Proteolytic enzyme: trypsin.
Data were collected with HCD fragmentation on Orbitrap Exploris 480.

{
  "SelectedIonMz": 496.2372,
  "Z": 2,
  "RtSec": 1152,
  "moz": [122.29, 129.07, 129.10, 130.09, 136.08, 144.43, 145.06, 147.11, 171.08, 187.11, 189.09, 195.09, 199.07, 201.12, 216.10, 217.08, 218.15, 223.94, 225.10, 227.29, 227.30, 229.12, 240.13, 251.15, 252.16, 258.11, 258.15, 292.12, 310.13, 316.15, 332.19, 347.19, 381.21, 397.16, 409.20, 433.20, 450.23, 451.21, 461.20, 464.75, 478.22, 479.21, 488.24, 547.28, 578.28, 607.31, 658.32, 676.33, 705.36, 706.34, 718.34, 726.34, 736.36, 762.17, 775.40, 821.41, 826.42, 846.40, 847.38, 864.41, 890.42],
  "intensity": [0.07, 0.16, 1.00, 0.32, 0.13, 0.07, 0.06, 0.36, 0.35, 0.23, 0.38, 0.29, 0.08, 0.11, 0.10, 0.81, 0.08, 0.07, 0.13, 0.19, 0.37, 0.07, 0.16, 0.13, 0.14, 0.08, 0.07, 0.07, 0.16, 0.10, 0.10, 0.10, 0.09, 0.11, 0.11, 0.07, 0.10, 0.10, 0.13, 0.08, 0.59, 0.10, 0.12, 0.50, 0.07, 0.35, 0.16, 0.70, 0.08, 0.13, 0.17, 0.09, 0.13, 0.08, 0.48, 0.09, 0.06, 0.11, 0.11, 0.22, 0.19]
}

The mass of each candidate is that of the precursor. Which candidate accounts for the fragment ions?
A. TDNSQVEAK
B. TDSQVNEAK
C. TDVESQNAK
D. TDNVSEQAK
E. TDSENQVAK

It's C: TDVESQNAK.

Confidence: near certain, 99%
Interpreted peaks:
129.10: y1-18
130.09: y1-17
147.11: y1
189.09: a2
199.07: b2-18
201.12: y2-17
217.08: b2
218.15: y2
316.15: b3
332.19: y3
547.28: y5
658.32: y6-18
676.33: y6
775.40: y7
890.42: y8